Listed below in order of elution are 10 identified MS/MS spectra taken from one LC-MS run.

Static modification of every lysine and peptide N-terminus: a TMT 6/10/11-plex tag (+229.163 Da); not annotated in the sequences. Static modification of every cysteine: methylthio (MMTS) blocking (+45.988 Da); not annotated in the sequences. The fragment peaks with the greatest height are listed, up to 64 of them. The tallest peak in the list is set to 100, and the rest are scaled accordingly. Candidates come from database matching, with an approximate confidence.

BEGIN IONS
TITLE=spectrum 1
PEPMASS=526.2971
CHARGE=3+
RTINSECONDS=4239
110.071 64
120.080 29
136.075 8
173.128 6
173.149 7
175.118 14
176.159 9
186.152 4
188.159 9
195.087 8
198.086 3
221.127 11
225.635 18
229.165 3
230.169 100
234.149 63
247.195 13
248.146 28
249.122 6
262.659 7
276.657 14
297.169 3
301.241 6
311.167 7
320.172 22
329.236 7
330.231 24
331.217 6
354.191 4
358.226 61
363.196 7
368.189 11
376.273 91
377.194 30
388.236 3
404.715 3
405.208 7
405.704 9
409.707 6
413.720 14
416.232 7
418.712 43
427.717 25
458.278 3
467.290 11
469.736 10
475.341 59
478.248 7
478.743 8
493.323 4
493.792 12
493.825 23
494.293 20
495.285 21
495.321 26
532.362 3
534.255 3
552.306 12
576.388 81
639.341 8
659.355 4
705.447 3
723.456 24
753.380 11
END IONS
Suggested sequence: QHGSNTFTVK
Confidence: very high
Competing matches: none in contention
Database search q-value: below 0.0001; Neutral mass: 1575.869 Da
Fragment matches:
376.273	y1
475.341	y2
576.388	y3
723.456	y4
358.226	b1
495.285	b2
248.146	b2²⁺
552.306	b3
276.657	b3²⁺
639.341	b4
320.172	b4²⁺
753.380	b5
377.194	b5²⁺
427.717	b6²⁺
705.447	y4-H2O
311.167	b4-H2O²⁺
368.189	b5-H2O²⁺
418.712	b6-H2O²⁺
330.231	a1
467.290	a2
195.087	int. HG
221.127	int. TF-CO
249.122	int. TF
110.071	immonium H
120.080	immonium F
230.169	cleaved tag

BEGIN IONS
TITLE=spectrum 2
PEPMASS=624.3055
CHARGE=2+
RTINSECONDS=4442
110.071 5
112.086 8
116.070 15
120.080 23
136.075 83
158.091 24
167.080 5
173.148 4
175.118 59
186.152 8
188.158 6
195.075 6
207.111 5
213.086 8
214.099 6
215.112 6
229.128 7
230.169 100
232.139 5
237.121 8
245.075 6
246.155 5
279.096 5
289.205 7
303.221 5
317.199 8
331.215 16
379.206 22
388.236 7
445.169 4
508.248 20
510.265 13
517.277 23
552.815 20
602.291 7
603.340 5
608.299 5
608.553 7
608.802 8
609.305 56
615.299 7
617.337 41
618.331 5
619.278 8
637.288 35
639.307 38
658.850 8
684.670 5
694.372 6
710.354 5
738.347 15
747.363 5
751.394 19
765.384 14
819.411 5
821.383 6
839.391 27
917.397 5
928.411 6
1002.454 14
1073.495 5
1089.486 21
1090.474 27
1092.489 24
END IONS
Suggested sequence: TYDETYAR
Confidence: very high
Competing matches: none in contention
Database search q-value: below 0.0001; From protein: Protein phosphatase 1 regulatory subunit 12A (Ppp1r12a, Q10728); Neutral mass: 1246.596 Da
Fragment matches:
175.118	y1
246.155	y2
510.265	y4
639.307	y5
917.397	y7
331.215	b1
609.305	b3
738.347	b4
839.391	b5
1002.454	b6
1073.495	b7
158.091	y1-NH3
229.128	y2-NH3
821.383	b5-H2O
303.221	a1
710.354	a4
615.299	p-H2O²⁺
112.086	immonium R-NH3
136.075	immonium Y
230.169	cleaved tag

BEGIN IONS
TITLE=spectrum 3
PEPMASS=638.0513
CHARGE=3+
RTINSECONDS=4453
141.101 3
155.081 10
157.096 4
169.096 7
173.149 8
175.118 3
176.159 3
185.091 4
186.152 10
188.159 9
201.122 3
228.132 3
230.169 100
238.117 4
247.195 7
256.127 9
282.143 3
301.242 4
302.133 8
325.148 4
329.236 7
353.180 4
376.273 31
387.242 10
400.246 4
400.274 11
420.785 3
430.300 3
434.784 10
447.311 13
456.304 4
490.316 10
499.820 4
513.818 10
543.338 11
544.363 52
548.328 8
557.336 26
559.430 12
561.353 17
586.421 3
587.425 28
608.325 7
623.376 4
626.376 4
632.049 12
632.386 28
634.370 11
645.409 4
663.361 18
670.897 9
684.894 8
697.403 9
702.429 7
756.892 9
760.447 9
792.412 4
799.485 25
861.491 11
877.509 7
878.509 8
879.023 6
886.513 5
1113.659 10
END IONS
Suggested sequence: KPPSASSPGTPAK
Confidence: very high
Competing matches: none in contention
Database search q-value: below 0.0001; Neutral mass: 1911.132 Da
Fragment matches:
376.273	y1
447.311	y2
544.363	y3
645.409	y4
702.429	y5
799.485	y6
400.246	y6²⁺
886.513	y7
663.361	y12²⁺
587.425	b1
434.784	b4²⁺
513.818	b6²⁺
1113.659	b7
557.336	b7²⁺
634.370	b9²⁺
684.894	b10²⁺
548.328	b7-H2O²⁺
559.430	a1
632.049	p-H2O³⁺
141.101	int. PA-CO
155.081	int. PG
157.096	int. PS-CO
169.096	int. PA
185.091	int. PS
238.117	int. PSA-H2O
256.127	int. PSA
282.143	int. PPS
353.180	int. PPSA
230.169	cleaved tag

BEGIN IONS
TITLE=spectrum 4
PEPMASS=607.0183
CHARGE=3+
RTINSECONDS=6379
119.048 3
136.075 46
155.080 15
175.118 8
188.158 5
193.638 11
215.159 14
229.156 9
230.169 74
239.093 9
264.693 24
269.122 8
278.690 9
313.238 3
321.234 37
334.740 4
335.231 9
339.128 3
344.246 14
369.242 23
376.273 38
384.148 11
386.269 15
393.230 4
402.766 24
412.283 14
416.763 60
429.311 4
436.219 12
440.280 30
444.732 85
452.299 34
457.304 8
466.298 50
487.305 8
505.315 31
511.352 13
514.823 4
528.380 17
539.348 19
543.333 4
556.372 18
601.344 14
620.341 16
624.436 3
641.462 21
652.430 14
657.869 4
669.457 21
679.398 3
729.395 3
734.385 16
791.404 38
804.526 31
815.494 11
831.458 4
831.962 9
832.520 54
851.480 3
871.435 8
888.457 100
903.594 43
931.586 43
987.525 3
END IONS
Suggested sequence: RAVLYVPGNDEK
Confidence: very high
Competing matches: none in contention
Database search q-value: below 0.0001; Neutral mass: 1818.033 Da
Fragment matches:
376.273	y1
505.315	y2
620.341	y3
734.385	y4
791.404	y5
888.457	y6
444.732	y6²⁺
987.525	y7
386.269	b1
193.638	b1²⁺
457.304	b2
229.156	b2²⁺
556.372	b3
278.690	b3²⁺
669.457	b4
335.231	b4²⁺
832.520	b5
416.763	b5²⁺
931.586	b6
466.298	b6²⁺
514.823	b7²⁺
543.333	b8²⁺
657.869	b10²⁺
487.305	y2-H2O
871.435	y6-NH3
436.219	y6-NH3²⁺
440.280	b2-NH3
539.348	b3-NH3
652.430	b4-NH3
815.494	b5-NH3
429.311	a2
528.380	a3
641.462	a4
804.526	a5
903.594	a6
601.344	p-NH3³⁺
155.080	int. PG
269.122	int. PGN
384.148	int. PGND
136.075	immonium Y
230.169	cleaved tag

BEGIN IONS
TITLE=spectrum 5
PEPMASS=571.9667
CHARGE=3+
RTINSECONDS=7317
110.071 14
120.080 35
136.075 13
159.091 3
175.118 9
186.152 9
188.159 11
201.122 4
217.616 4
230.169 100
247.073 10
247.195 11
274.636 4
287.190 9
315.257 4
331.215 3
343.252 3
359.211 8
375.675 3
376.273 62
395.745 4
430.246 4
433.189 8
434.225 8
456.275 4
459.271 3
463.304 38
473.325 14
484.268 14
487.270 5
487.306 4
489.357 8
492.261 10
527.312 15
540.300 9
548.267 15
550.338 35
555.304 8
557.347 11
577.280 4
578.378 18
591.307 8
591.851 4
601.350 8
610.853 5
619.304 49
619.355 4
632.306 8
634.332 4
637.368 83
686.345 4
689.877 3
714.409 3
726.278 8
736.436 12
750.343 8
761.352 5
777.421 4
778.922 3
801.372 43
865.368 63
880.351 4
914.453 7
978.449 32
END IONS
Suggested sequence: GM(+15.99)GGAMDLVSSSK
Confidence: very high
Competing matches: none in contention
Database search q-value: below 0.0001; Neutral mass: 1712.878 Da
Fragment matches:
376.273	y1
463.304	y2
550.338	y3
637.368	y4
736.436	y5
287.190	b1
434.225	b2
548.267	b4
619.304	b5
750.343	b6
865.368	b7
978.449	b8
619.355	y4-H2O
484.268	b4-CH4SO
555.304	b5-CH4SO
686.345	b6-CH4SO
801.372	b7-CH4SO
914.453	b8-CH4SO
591.307	a5
247.073	int. MD
230.169	cleaved tag

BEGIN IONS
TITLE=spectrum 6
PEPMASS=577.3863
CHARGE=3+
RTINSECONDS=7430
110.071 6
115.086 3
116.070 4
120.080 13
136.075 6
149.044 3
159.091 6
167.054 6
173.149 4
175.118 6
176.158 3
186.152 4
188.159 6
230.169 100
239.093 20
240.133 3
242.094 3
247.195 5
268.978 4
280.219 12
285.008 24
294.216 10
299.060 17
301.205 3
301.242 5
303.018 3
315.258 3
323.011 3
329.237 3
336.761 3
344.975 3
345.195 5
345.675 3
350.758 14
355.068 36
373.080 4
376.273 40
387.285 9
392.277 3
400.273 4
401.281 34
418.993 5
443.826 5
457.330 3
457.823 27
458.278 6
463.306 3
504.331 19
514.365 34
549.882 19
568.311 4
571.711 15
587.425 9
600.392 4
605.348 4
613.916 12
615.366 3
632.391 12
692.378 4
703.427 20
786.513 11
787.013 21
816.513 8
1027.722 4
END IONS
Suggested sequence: KLTLLAQQK
Confidence: very high
Competing matches: none in contention
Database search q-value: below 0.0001; Neutral mass: 1729.137 Da
Fragment matches:
376.273	y1
504.331	y2
632.391	y3
703.427	y4
816.513	y5
587.425	b1
294.216	b1²⁺
350.758	b2²⁺
401.281	b3²⁺
457.823	b4²⁺
1027.722	b5
514.365	b5²⁺
549.882	b6²⁺
613.916	b7²⁺
615.366	y3-NH3
392.277	b3-H2O²⁺
571.711	p-NH3³⁺
230.169	cleaved tag

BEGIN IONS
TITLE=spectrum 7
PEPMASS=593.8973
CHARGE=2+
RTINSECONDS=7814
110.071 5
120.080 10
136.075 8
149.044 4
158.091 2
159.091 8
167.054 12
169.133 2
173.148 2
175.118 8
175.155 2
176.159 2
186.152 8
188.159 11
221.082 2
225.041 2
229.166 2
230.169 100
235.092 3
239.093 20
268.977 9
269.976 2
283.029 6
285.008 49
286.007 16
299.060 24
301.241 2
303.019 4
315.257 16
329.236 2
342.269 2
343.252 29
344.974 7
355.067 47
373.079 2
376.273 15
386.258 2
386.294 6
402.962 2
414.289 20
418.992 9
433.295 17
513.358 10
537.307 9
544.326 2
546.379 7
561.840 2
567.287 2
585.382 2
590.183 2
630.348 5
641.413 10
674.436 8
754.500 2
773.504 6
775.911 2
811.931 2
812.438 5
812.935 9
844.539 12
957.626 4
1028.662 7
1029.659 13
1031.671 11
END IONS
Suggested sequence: LAVQIGK
Confidence: very high
Competing matches: none in contention
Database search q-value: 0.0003; Neutral mass: 1185.780 Da
Fragment matches:
376.273	y1
433.295	y2
546.379	y3
674.436	y4
773.504	y5
844.539	y6
343.252	b1
414.289	b2
513.358	b3
641.413	b4
754.500	b5
315.257	a1
386.294	a2
585.382	p-NH3²⁺
230.169	cleaved tag

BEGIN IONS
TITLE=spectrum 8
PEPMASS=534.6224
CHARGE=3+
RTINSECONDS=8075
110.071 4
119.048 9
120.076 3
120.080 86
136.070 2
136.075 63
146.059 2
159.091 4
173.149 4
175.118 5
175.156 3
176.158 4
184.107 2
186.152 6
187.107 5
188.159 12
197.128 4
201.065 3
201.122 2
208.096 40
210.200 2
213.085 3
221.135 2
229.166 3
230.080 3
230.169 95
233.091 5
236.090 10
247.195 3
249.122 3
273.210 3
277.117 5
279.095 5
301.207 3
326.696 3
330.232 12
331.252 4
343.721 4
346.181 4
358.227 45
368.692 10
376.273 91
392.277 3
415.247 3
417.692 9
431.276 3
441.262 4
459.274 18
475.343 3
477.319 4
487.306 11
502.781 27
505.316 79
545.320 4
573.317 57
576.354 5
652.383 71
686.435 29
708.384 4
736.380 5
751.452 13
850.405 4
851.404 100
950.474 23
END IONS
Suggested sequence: QTNYDVFEK
Confidence: very high
Competing matches: none in contention
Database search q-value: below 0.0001; Neutral mass: 1600.845 Da
Fragment matches:
376.273	y1
505.316	y2
652.383	y3
326.696	y3²⁺
751.452	y4
358.227	b1
459.274	b2
573.317	b3
736.380	b4
851.404	b5
950.474	b6
487.306	y2-H2O
441.262	b2-H2O
330.232	a1
431.276	a2
545.320	a3
708.384	a4
249.122	int. FE-CO
277.117	int. FE
279.095	int. YD
120.080	immonium F
136.075	immonium Y
230.169	cleaved tag

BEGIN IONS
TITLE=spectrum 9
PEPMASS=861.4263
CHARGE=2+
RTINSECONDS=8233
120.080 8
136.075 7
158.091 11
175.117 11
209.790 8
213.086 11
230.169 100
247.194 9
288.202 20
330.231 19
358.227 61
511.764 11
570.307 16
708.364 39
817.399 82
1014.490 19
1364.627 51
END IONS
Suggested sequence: QPDTEVDGFSELR
Confidence: high
Competing matches: none in contention
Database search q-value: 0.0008; From protein: Poly [ADP-ribose] polymerase 1 (Parp1, P27008); Neutral mass: 1720.838 Da
Fragment matches:
175.117	y1
288.202	y2
708.364	y6
1364.627	y12
358.227	b1
570.307	b3
1014.490	b7
158.091	y1-NH3
330.231	a1
213.086	int. PD
120.080	immonium F
230.169	cleaved tag

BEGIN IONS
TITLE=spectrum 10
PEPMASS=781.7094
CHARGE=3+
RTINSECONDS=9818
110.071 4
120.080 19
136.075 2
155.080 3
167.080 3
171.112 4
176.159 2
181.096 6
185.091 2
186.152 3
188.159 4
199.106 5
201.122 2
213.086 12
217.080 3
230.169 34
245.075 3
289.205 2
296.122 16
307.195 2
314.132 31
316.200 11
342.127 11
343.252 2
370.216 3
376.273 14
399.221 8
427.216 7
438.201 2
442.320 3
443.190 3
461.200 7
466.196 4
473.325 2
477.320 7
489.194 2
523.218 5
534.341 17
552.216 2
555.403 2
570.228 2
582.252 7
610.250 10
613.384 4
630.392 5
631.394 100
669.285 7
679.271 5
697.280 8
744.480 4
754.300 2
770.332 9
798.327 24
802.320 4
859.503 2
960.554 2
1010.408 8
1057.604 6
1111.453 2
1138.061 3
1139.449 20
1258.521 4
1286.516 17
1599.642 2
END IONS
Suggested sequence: SCGSSTPDEFPTDIPGTK
Confidence: very high
Competing matches: none in contention
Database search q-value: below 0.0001; Neutral mass: 2342.106 Da
Fragment matches:
376.273	y1
477.320	y2
534.341	y3
631.394	y4
316.200	y4²⁺
744.480	y5
859.503	y6
960.554	y7
1057.604	y8
466.196	b2
523.218	b3
610.250	b4
697.280	b5
798.327	b6
1010.408	b8
1139.449	b9
1286.516	b10
1599.642	b13
613.384	y4-H2O
307.195	y4-H2O²⁺
679.271	b5-H2O
289.205	a1
438.201	a2
582.252	a4
669.285	a5
770.332	a6
1111.453	a9
1258.521	a10
155.080	int. PG
171.112	int. TP-CO
181.096	int. TP-H2O
185.091	int. PD-CO
199.106	int. TP
213.086	int. PD
217.080	int. TD
245.075	int. DE
296.122	int. TPD-H2O
314.132	int. TPD
342.127	int. PDE
427.216	int. PTDI
461.200	int. FPTD
489.194	int. PDEF
120.080	immonium F
230.169	cleaved tag

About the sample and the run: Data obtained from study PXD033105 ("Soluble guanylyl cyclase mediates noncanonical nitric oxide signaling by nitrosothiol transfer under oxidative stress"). Organisms in this study: Mus musculus and Rattus norvegicus. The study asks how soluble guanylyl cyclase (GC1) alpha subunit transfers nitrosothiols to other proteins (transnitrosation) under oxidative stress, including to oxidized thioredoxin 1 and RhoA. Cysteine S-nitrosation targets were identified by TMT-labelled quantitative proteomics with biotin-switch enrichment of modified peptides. Protease for the digest: trypsin. What were the spectra measured on? Q Exactive HF.